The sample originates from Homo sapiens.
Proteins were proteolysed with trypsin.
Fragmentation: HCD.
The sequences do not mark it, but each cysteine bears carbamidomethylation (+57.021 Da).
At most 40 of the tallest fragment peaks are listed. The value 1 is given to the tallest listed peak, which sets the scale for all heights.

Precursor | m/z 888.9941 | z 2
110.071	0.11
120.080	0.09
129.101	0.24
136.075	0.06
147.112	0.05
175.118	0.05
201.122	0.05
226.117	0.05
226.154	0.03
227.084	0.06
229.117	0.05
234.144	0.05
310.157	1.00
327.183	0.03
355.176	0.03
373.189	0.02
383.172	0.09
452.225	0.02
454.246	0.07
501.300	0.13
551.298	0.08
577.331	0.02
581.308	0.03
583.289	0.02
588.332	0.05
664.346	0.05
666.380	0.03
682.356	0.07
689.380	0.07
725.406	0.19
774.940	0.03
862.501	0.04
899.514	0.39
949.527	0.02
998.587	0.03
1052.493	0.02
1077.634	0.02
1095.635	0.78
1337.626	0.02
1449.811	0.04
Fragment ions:
  147.112 y_1 +K
  234.144 y_2 +S
  501.300 y_5 +PAV
  588.332 y_6 +S
  689.380 y_7 +T
  899.514 y_9 +PI
  998.587 y_10 +V
  1095.635 y_11 +P
  1449.811 y_12 +K[+226.0776]
  725.406 y_12++
  774.940 y_13++ +V
  229.117 b_2 +EV
  682.356 b_4 +VK[+226.0776]
  129.101 y_1-H2O
  1077.634 y_11-H2O
  664.346 b_4-H2O
  201.122 a_2
  454.246 internal VK[+226.0776]
  551.298 internal VK[+226.0776]P
Peptide call: EVVK[+226.0776]PVPITSPAVSK
Certainty: 0.90
Mods: biotinylation on K4; Mass error: -6.7 ppm; Share of listed intensity explained: 57%; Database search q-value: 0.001; Precursor neutral mass: 1775.974 Da; Order not fixed by the main ion series: E1-V2, P7-I8, P11-V13